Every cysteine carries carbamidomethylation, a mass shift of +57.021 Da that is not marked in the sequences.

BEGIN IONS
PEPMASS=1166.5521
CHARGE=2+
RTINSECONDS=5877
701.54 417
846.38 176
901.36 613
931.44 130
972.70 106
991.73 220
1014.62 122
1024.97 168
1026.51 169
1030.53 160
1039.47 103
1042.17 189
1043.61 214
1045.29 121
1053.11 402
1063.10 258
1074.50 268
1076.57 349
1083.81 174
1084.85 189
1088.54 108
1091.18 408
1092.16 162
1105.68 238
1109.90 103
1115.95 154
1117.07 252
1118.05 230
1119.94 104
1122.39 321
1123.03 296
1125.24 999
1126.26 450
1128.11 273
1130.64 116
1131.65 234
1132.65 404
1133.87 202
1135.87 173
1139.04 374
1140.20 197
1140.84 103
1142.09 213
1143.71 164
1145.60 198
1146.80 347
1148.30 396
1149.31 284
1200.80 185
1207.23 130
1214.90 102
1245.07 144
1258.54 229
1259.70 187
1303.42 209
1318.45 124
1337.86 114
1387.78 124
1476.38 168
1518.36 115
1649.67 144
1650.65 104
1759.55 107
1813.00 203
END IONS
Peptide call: TFAEAYDFEDLESIVQEVAR (0.99)
Molecular formula: C104H154N24O37; Theoretical neutral mass: 2331.0907 Da; Error: -0.4 ppm; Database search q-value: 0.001; Measured neutral mass: 2331.090 Da; Residues the ladder does not order: F2-A5, D7-F8, S13-I14, V15-R20
Peak identities:
701.54,y6+
901.36,y8+
1030.53,y9+
1074.50,b9+
1115.95,y19++
1143.71,y10+
1258.54,y11+
1259.70,y11+ iso1
1387.78,y12+
1649.67,y14+
1650.65,y14+ iso1
1813.00,y15+

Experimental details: Cleaved with trypsin. Fragmentation type: CID. Fragments were measured at unit resolution, so match them within 0.5 m/z.